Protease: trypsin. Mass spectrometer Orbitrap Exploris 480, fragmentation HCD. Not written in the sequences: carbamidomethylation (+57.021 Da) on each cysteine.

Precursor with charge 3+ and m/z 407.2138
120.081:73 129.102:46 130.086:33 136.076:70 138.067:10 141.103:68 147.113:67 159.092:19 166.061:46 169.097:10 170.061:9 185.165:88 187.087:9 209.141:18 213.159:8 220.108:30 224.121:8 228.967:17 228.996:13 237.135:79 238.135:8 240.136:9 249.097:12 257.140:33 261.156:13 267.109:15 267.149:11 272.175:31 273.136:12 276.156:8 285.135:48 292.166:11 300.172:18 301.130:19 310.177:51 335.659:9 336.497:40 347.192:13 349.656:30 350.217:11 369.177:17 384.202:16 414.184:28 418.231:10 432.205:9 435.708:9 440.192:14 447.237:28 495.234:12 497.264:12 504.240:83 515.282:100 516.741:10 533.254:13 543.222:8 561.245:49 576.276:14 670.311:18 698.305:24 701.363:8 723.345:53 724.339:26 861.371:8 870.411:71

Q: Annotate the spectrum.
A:
120.081 → immonium F
129.102 → y1-H2O+
130.086 → y1-NH3+
136.076 → immonium Y
147.113 → y1+
185.165 → a2+
213.159 → b2+
224.121 → y3++
292.166 → y2-H2O+
310.177 → y2+
336.497 → y7+++
350.217 → b3+
384.202 → int(VHF)
432.205 → int(HFF)
435.708 → y6++
447.237 → y3+
495.234 → y7-H2O++
504.240 → y7++
561.245 → int(HFFE)
576.276 → y4+
723.345 → y5+
870.411 → y6+

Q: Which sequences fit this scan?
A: IVHFFEHYK
How sure: 99%